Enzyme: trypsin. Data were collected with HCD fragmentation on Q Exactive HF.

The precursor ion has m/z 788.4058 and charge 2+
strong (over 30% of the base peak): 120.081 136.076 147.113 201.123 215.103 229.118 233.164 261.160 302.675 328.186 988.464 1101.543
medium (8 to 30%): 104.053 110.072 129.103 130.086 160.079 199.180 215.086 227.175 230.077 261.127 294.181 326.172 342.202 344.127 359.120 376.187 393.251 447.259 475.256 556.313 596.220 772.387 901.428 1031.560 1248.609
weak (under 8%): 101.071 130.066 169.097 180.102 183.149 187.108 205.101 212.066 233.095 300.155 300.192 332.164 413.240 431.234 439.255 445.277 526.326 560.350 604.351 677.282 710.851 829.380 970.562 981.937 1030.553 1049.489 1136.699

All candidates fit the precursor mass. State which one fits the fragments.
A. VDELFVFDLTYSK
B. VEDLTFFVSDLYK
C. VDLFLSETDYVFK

Candidate C: VDLFLSETDYVFK.

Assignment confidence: confident, 99%
Explained peaks: y1 +K (147.11), y2 +F (294.18), y3 +V (393.25), y4 +Y (556.31), y6 +TD (772.39), y7 +E (901.43), y8 +S (988.46), y9 +L (1101.54), y10 +F (1248.61), b2 +VD (215.10), b3 +L (328.19), b4 +F (475.26), y1-H2O (129.10), y1-NH3 (130.09), a2 (187.11), a3 (300.19), a4 (447.26), LS internal (201.12), DL internal (229.12), LF-CO internal (233.16), LF internal (261.16), DLF internal (376.19), immonium F (120.08), immonium Y (136.08)